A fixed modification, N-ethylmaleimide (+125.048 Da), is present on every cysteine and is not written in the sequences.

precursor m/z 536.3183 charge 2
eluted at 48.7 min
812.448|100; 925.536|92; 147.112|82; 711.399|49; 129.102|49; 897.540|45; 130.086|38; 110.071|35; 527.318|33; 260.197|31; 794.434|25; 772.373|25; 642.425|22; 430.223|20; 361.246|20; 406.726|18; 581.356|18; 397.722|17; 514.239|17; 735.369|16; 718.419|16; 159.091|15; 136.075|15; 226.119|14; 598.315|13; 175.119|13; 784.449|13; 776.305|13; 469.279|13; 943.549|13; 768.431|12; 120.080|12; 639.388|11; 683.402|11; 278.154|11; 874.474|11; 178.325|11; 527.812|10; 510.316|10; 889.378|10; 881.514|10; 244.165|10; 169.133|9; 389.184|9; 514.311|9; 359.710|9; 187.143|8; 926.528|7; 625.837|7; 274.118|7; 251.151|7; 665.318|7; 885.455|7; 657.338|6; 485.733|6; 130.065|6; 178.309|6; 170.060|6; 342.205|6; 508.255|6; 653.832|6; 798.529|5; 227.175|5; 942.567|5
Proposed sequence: SWRPAITLK, probability 0.99
PTMs: none
Molecular formula: C50H82N14O12
Matched intensity: 61%
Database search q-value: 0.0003
Peak identities: y1-18 at 129.102, y1-17 at 130.086, y1 at 147.112, Imm-W at 159.091, y2 at 260.197, b2 at 274.118, y3 at 361.246, b7-18(2+) at 397.722, b7(2+) at 406.726, b3 at 430.223, p-18(2+) at 527.318, p-17(2+) at 527.812, b5 at 598.315, y6 at 642.425, a6 at 683.402, b6 at 711.399, a7 at 784.449, b7-18 at 794.434, y7 at 798.529, b7 at 812.448, a8 at 897.540, b8 at 925.536

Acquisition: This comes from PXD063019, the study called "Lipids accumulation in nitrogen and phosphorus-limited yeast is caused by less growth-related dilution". Species listed for the study: Yarrowia lipolytica and Rhodotorula toruloides. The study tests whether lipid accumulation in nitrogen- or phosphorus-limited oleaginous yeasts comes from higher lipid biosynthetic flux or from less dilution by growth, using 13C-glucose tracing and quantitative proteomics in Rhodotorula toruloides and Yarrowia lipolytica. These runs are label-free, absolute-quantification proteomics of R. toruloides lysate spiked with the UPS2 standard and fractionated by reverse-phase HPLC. The protease used was trypsin. Fragmentation was carried out by HCD.